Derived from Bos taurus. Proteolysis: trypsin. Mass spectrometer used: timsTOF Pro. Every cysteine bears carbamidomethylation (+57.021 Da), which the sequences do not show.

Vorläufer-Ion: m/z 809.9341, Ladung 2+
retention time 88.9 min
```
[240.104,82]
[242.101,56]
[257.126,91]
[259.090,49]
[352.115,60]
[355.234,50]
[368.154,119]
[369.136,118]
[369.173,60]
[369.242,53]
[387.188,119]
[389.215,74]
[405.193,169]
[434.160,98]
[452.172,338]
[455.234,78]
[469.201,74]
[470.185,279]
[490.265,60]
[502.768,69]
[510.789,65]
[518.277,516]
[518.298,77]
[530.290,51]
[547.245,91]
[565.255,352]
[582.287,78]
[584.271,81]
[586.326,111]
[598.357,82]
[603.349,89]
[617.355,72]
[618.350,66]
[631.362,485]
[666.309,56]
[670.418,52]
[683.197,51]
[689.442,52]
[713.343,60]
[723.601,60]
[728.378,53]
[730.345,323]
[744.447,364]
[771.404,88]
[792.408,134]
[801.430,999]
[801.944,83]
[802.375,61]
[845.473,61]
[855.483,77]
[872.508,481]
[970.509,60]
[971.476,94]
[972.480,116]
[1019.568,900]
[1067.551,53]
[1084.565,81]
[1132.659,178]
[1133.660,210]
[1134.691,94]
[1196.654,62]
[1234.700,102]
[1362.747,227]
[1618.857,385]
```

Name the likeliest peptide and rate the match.
QQETLFQLLIEEK
How sure: 0.99

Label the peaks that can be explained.
257.126  b2
259.090  internal EE
355.234  internal QLL
368.154  b3-H2O
369.136  b3-NH3
387.188  y3-H2O
389.215  internal LFQ
405.193  y3
469.201  b4-H2O
470.185  b4-NH3
490.265  internal TLFQ
518.277  y4
582.287  b5-H2O
617.355  y10++
631.362  y5
730.345  b6-NH3
744.447  y6
801.430  prec-NH3++
855.483  y7-NH3
872.508  y7
970.509  b8-H2O
971.476  b8-NH3
1019.568  y8
1084.565  b9-NH3
1132.659  y9
1133.660  y9 isotope
1196.654  b10-H2O
1362.747  y11
1618.857  prec

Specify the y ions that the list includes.
y3, y4, y5, y6, y7, y8, y9, y10 and y11.

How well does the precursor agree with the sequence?
m/z calculated: 809.9380. Resulting error: -4.8 ppm.